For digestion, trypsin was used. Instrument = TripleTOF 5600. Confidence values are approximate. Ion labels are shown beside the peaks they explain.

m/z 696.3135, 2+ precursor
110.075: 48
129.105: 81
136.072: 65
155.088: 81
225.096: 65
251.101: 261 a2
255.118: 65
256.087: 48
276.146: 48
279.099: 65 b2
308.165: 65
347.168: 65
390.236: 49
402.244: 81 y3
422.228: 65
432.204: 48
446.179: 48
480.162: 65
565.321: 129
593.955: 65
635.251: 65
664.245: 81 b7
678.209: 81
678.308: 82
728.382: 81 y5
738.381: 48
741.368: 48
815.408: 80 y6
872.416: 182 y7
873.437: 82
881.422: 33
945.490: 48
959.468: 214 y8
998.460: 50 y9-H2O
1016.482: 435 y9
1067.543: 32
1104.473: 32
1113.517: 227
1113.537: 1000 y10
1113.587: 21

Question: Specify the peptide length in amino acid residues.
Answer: Peptide length = 12 residues.

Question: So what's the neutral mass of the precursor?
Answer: Result 1390.612 Da; calc: (m/z − 1.00728) × 2.

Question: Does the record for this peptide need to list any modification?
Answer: Negative.

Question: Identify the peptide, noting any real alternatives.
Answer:
1. DYPGSGSYYLNR (firm, 99%)

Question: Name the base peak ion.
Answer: Assignment for m/z 1113.537: y10, i.e. the last 10 residues (PGSGSYYLNR), charge 1+.

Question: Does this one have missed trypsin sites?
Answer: It has none.

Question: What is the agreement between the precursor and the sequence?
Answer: The m/z should be 696.3149 in theory, so the error is -2.1 ppm.